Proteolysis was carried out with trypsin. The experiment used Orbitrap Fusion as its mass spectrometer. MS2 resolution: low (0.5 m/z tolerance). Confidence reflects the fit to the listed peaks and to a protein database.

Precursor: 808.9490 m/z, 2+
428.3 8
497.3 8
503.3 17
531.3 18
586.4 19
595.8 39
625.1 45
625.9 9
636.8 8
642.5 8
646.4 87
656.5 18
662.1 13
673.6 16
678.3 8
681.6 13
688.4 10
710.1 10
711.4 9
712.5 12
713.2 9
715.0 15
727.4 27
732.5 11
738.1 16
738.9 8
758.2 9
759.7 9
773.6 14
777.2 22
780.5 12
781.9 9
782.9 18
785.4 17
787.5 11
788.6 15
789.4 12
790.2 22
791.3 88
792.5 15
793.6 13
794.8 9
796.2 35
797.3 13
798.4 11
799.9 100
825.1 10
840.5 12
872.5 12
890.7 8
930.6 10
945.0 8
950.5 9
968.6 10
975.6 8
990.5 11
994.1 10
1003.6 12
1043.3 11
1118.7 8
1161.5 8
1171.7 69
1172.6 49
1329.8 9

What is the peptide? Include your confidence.
1. STVGTPAYIAPEVLAK: 99%

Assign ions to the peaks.
m/z 656.5: y6
m/z 727.4: y7
m/z 840.5: y8
m/z 1003.6: y9
m/z 1171.7: y11
m/z 1329.8: y13
m/z 715.0: y14++
m/z 777.2: b8
m/z 890.7: b9
m/z 428.3: b5-H2O
m/z 872.5: b9-H2O
m/z 586.4: y11++ or a7
m/z 799.9: prec-H2O++
m/z 1172.6: y11 isotope

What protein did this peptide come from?
non-specific serine/threonine protein kinase (KP509_07G059300, A0A8T2UHD4), residues 158 to 173.

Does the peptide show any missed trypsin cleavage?
No missed sites.

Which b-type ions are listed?
b8 and b9.